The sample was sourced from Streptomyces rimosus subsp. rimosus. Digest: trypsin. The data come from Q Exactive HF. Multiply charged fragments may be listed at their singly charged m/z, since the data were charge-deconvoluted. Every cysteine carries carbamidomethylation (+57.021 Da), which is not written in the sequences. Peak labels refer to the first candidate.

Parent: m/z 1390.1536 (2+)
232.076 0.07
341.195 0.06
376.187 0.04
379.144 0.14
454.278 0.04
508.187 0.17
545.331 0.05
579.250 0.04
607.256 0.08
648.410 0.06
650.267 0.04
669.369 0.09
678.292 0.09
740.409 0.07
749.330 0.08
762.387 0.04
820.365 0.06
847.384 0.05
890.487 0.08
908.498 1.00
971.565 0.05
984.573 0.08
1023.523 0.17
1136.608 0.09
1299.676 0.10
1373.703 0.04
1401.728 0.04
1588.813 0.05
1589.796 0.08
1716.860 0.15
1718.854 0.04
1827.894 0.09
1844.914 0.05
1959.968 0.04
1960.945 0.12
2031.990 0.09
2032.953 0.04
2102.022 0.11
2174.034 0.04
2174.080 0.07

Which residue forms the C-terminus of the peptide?
Lysine, i.e. K.

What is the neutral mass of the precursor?
By the relation M = (m/z − 1.00728) × 2, M is 2778.293 Da.

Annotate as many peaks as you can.
232.076 -> b2, 341.195 -> y3, 376.187 -> int FEV, 379.144 -> b3, 454.278 -> y4, 508.187 -> b4, 607.256 -> b5, 669.369 -> y6, 678.292 -> b6, 740.409 -> y7, 749.330 -> b7, 820.365 -> b8, 890.487 -> y9-H2O, 908.498 -> y9, 1023.523 -> y10, 1136.608 -> y11, 1299.676 -> y12, 1588.813 -> y15, 1716.860 -> y17, 1827.894 -> y18-NH3, 1844.914 -> y18, 2102.022 -> y21

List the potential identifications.
CAFEVAAADQGASTTYLDPAASQIGHK - confident

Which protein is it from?
Ornithine carbamoyltransferase (argF, A0ABY3YWB8), residues 62 to 88.

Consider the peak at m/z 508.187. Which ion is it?
At m/z 508.187 the ion is b4, which denotes the first 4 residues (CAFE), charge 1+.

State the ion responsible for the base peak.
m/z 908.498 = y9; the last 9 residues (PAASQIGHK), charge 1+.